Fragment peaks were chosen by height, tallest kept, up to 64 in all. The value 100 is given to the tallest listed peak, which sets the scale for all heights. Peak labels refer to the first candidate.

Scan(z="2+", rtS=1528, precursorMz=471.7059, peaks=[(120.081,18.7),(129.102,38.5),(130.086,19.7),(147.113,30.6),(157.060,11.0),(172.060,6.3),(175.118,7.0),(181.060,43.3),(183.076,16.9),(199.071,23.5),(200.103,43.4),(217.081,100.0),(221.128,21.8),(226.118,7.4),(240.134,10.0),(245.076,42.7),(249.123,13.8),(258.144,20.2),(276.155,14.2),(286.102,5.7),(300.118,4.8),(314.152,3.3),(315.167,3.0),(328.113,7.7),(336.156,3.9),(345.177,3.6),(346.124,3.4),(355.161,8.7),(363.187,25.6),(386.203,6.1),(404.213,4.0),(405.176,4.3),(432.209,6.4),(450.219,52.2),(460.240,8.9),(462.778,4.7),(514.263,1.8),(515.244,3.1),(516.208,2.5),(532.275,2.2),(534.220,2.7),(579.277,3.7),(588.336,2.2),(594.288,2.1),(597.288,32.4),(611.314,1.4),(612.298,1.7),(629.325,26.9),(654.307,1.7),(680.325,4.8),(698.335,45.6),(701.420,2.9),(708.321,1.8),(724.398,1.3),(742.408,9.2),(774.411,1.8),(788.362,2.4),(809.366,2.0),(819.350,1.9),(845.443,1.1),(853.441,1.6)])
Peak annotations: 147.113: y1 +K; 276.155: y2 +E; 363.187: y3 +S; 450.219: y4 +S; 597.288: y5 +F; 698.335: y6 +T; 245.076: b2 +DE; 346.124: b3 +T; 129.102: y1-18; 130.086: y1-17; 258.144: y2-18; 345.177: y3-18; 432.209: y4-18; 579.277: y5-18; 680.325: y6-18; 809.366: y7-18; 328.113: b3-18; 217.081: a2; 221.128: TF-28 internal; 249.123: TF internal; 336.156: TFS internal; 120.081: immonium F
Proposed sequence: DETFSSEK
Estimated confidence: very high, 99%
Modified residues: none | Formula: C39H59N9O18 | Theoretical neutral mass: 941.3978 Da | Explained intensity: 63% | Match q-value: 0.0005 | Termini: one end was not made by the enzyme | Stretches of unproven order: D1-E2

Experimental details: Organisms in this study: Homo sapiens and Mus musculus. Digested with trypsin. The mass spectrometer used for acquisition was Orbitrap Exploris 480.